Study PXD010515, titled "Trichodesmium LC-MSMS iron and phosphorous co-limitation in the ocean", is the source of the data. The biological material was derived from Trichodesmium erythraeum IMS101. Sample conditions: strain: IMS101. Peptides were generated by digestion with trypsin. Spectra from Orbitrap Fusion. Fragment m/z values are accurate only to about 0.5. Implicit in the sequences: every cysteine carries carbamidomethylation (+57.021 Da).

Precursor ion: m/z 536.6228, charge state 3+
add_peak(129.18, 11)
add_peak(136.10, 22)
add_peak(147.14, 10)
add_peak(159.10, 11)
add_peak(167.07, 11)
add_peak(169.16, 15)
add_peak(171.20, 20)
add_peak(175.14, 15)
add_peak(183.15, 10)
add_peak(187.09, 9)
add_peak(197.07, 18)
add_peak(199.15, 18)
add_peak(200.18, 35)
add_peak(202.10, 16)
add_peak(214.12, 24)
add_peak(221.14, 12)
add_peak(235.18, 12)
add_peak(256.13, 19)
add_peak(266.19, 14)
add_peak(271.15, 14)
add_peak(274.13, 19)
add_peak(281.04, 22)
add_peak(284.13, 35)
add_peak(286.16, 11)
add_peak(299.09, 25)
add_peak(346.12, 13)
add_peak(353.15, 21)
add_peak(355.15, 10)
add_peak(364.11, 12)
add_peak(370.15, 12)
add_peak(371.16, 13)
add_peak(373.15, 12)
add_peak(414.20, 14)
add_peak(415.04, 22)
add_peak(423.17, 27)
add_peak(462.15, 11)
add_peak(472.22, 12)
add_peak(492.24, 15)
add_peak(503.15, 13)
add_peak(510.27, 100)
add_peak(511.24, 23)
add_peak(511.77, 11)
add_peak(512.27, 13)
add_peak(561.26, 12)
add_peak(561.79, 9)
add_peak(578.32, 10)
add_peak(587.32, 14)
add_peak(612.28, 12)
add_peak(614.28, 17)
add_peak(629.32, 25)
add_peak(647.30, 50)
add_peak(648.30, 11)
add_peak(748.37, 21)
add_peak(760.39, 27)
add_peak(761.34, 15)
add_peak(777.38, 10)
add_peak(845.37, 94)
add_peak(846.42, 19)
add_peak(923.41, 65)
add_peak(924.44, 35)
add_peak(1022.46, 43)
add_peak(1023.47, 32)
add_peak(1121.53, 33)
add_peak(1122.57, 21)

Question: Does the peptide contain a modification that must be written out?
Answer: No reportable modification.

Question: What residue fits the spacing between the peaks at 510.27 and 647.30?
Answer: The difference is 137.03, which corresponds to histidine (H), residue mass 137.06.

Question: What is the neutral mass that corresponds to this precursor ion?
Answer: 1606.847 Da [(m/z − 1.00728) × 3].

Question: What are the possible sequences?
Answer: VNSSVVVYIHPEHK
ID confidence: confident

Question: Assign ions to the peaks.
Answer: 510.27: y4 | 923.41: y7 | 647.30: y5 | 1022.46: y8 | 284.13: y2 | 924.44: y7 13C | 1121.53: y9 | 1023.47: y8 13C | 760.39: y6 | 629.32: y5-H2O | 214.12: b2 | 511.24: y4 13C | 136.10: imm(Y) | 1122.57: y9 13C | 197.07: b2-NH3 | 492.24: y4-H2O | 761.34: y6 13C | 371.16: b4-NH3 | 370.15: b4-H2O | 561.26: y9++ | 472.22: b9-H2O++ | 511.77: y8++ | 462.15: y7++ | 648.30: y5 13C | 147.14: y1

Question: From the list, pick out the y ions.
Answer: y1, y2, y4, y5, y6, y7, y8 and y9.